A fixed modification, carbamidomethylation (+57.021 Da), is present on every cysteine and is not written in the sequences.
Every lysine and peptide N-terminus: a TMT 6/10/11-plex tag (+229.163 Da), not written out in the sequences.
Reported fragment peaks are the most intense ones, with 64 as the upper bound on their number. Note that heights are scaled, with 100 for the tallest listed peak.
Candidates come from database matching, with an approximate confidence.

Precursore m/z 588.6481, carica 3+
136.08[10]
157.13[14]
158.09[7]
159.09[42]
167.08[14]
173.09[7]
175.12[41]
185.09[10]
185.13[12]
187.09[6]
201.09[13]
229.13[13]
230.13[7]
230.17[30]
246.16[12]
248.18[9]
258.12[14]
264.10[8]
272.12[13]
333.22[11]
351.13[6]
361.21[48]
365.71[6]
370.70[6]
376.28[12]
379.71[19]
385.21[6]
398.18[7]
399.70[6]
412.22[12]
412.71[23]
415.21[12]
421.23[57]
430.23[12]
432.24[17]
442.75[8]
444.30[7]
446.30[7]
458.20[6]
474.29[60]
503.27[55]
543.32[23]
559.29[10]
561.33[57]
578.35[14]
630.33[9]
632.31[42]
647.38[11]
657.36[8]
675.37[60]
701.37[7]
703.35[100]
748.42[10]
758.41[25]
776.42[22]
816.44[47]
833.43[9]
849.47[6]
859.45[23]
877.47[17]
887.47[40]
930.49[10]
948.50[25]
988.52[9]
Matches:
1) MLSNTTAIAEAWAR 99%
Mods: only the fixed ones
Molecular formula: C74[13C]4H127N20[15N]O23S
Theoretical neutral mass: 1762.9239 Da
Share of listed intensity explained: 78%
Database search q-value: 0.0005
Neutral mass: 1762.922 Da
Residues whose order the peaks leave open: none
Peaks accounted for:
157.13: AI-CO internal
158.09: y1-NH3
159.09: imm(W)
173.09: TA internal
175.12: y1
185.13: AI internal
201.09: AE internal
229.13: y2-NH3
230.13: AW-CO internal
230.17: tag ion
246.16: y2
258.12: AW internal
272.12: AEA internal
333.22: a1
361.21: b1
385.21: AIAE internal
415.21: y3-NH3
432.24: y3
446.30: a2
458.20: AEAW internal
474.29: b2
503.27: y4
543.32: b3-H2O
561.33: b3
632.31: y5
647.38: a4
657.36: b4-H2O
675.37: b4
703.35: y6
748.42: a5
758.41: b5-H2O
776.42: b5
816.44: y7
849.47: a6
859.45: b6-H2O
877.47: b6
887.47: y8
930.49: b7-H2O
948.50: b7
988.52: y9

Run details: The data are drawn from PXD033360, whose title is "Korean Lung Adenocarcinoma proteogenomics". The specimen is from Homo sapiens. Experimental condition: material: lung tissue; clinical group: never-smoker lung adenocarcinoma without EGFR or ALK alteration; extract: tryptic peptides, high-pH reversed-phase fraction, global proteome; fraction: 12. Digestion protease: trypsin. Recorded with HCD fragmentation (instrument: Q Exactive).